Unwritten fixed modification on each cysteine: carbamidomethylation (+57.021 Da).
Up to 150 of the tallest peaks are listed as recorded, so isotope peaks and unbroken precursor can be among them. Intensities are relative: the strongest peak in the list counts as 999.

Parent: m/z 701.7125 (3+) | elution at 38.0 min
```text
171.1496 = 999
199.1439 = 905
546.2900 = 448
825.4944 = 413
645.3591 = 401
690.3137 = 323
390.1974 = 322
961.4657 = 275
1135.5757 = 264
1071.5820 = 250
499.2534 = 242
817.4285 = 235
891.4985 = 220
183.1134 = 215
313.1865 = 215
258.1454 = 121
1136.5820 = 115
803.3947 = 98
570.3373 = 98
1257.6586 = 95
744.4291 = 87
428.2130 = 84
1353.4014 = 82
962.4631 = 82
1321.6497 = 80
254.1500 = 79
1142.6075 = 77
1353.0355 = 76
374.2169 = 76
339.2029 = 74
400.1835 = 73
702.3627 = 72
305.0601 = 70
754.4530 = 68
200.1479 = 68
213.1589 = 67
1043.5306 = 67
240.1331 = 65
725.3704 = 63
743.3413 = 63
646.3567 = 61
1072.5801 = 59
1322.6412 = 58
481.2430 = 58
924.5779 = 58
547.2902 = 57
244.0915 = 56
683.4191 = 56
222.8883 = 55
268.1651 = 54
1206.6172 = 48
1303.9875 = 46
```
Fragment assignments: 390.1974: y3 +NEK; 546.2900: y5 +GV; 645.3591: y6 +V; 744.4291: y7 +V; 891.4985: y8 +F; 1135.5757: y10 +PM[Oxidation]; 1206.6172: y11 +A; 1321.6497: y12 +D; 725.3704: y13^2 +K; 817.4285: y15^2 +PS; 199.1439: b2 +VV; 258.1454: y2-H2O; 1071.5820: y10-CH4SO; 1257.6586: y12-CH4SO; 171.1496: a2; 213.1589: internal VI; 244.0915: internal NE; 313.1865: internal PSK; 400.1835: internal GVNE; 428.2130: internal PSKD; 499.2534: internal PSKDA; 200.1479: b2 M+1; 547.2902: y5 M+1; 646.3567: y6 M+1; 1072.5801: y10-CH4SO M+1; 1136.5820: y10 M+1
ID: VVISAPSKDAPM[Oxidation]FVVGVNEK
Certainty: 0.99
Formula: C94H155N23O29S
Error: +3.6 ppm
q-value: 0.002
Stretches of unproven order: I3-A5, P6-S7, P11-M12, G16-V17, N18-K20

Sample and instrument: enzyme=trypsin. Note that the data were acquired on Q Exactive HF with HCD fragmentation.